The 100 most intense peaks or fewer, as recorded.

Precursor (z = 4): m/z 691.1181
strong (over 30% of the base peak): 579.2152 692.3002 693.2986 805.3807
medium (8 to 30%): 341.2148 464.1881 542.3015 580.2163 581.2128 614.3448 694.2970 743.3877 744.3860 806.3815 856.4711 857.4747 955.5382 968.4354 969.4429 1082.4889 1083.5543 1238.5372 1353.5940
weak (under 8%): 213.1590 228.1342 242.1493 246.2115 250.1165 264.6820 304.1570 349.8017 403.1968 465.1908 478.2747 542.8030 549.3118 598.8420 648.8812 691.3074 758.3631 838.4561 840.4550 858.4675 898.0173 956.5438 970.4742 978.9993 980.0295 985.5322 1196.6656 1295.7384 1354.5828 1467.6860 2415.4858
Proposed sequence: LGKSEVELVQLVIDGVNYLIDC[Carbamidomethyl]ER
Confidence in the match: 99%
PTMs: carbamidomethylation on C22
Calculated mass: 2760.4368 Da
Precursor error: +2.4 ppm
Matched intensity: 60%
Precursor neutral mass: 2760.443 Da
Peak assignments: int LV 213.1590; int VQ 228.1342; int QL 242.1493; y2 304.1570; int LVQ 341.2148; y6 2+ 403.1968; y3 464.1881; y3 isotope 465.1908; b9 2+ 478.2747; b10 2+ 542.3015; b10 2+ isotope 542.8030; y4 579.2152; y4 isotope 580.2163; b11 2+ 598.8420; b6 614.3448; b7 743.3877; b7 isotope 744.3860; y6 805.3807; y6 isotope 806.3815; b8-H2O 838.4561; b8 856.4711; b8 isotope 857.4747; b9 955.5382; b9 isotope 956.5438; y7 968.4354; y7 isotope 969.4429; y8 1082.4889; b11 1196.6656; b12 1295.7384; y11 1353.5940

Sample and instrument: Experimental condition: strain: C57BL/6J; material: feces; treatment: 20% casein protein diet. The sample was digested using trypsin. Which instrument and fragmentation? Q Exactive HF and HCD.